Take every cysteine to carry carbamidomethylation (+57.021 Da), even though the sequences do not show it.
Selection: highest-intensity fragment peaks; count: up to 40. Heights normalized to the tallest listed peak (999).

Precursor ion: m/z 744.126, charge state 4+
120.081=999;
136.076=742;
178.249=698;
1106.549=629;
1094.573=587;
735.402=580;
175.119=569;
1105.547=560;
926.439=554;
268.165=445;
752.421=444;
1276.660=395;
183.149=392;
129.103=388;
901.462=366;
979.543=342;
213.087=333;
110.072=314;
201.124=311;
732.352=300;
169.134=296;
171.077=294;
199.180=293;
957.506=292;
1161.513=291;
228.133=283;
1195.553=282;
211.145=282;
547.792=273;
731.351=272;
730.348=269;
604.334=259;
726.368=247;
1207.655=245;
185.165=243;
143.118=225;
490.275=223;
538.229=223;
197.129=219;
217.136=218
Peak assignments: 110.072 -> imm H, 120.081 -> imm F, 175.119 -> y1, 228.133 -> internal GGL, 490.275 -> y10++, 547.792 -> y11++, 604.334 -> y12++, 726.368 -> y27++++, 735.402 -> y7-NH3, 752.421 -> y7, 901.462 -> y25+++, 979.543 -> y10, 1094.573 -> y11, 1195.553 -> b11, 1207.655 -> y12
Ranked matches:
#1 AAEQDPHFADLPDFVLIDGGLGQLHAAR, probability 0.90
Elemental formula: C133H201N37O41; Calculated mass: 2972.4781 Da; Matched intensity: 40%; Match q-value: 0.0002; Neutral mass: 2972.475 Da; Residues the ladder does not order: A2-E3, Q4-L11, P12-L16, G19-L21, G22-A27

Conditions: The sample was obtained from Moorella thermoacetica ATCC 39073. Sample details: strain: ATCC 39073. Protease used: trypsin. Run on Orbitrap Fusion Lumos, fragmented with HCD.